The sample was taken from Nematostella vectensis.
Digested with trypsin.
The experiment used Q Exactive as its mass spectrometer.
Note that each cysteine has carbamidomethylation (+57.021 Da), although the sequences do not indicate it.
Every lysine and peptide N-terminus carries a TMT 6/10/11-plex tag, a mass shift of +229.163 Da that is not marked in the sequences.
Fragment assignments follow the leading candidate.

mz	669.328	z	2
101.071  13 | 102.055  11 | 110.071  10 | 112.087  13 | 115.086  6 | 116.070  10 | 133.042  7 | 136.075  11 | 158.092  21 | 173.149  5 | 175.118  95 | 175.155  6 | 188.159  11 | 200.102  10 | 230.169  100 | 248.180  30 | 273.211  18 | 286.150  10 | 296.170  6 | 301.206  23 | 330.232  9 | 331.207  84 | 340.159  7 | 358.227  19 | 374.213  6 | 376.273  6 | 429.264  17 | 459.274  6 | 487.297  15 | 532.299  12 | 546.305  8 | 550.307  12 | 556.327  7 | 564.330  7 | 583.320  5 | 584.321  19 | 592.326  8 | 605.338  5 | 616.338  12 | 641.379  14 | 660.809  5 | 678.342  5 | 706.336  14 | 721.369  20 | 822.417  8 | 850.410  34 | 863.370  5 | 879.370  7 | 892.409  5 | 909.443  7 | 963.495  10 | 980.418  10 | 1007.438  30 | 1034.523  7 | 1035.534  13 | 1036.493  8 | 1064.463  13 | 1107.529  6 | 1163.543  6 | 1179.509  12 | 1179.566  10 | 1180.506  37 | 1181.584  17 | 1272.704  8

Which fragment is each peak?
175.118	y1 +R
331.207	y3 +GV
879.370	y7
980.418	y8 +T
358.227	b1 +Q
459.274	b2 +T
546.305	b3 +S
706.336	b4 +C
892.409	b5 +W
1007.438	b6 +D
1064.463	b7 +G
158.092	y1-NH3
330.232	a1
678.342	a4
660.809	precursor-NH3^2+
101.071	immonium Q
112.087	immonium R-NH3
133.042	immonium C(cam)
230.169	cleaved tag

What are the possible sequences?
QTSCWDGVR - almost certain

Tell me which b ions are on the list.
b1, b2, b3, b4, b5, b6 and b7.